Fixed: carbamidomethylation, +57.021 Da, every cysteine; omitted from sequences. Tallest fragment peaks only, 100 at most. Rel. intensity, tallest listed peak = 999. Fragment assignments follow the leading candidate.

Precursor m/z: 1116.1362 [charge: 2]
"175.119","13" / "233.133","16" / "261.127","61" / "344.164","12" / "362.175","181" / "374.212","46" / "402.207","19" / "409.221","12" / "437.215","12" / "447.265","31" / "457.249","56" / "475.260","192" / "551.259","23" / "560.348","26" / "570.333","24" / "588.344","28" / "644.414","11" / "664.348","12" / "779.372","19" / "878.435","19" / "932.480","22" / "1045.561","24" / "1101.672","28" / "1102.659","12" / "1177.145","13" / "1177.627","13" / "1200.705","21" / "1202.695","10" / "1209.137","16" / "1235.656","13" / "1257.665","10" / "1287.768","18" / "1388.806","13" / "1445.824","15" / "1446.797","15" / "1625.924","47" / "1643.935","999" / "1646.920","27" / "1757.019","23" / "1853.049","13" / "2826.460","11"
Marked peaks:
175.119  y1 +R
644.414  y6
1101.672  y11
1287.768  y13 +SV
1388.806  y14 +T
1445.824  y15 +G
1643.935  y17 +PT
1757.019  y18 +I
362.175  b3 +TIM(ox)
475.260  b4 +L
588.344  b5 +I
1625.924  y17-H2O
344.164  b3-H2O
457.249  b4-H2O
570.333  b5-H2O
447.265  a4
560.348  a5
233.133  internal IM(ox)-CO
261.127  internal IM(ox)
374.212  internal IM(ox)L
Peptide candidates:
1. TIM(ox)LIPTGTSVGLTSVSLGVIR - 0.90
Mods: oxidation on M3
Elemental formula: C98H175N25O31S
Monoisotopic mass: 2230.2607 Da
Error: -1.3 ppm
Intensity explained: 85%
Bond coverage: 9 of 21
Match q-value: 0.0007
Measured neutral mass: 2230.258 Da

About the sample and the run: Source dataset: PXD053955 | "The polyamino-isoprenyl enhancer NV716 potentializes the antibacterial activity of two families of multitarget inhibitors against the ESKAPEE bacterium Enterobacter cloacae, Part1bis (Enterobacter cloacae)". The sample material stems from Enterobacter cloacae. Experimental condition: strain: ATCC 23355; material: cell lysate; extract: streptavidin enrichment of click-labelled proteins. Proteolytic enzyme: trypsin. Spectrometer: Q Exactive Plus. The peak lists were processed by MaxQuant, which moves fragments of known charge to their 1+ m/z.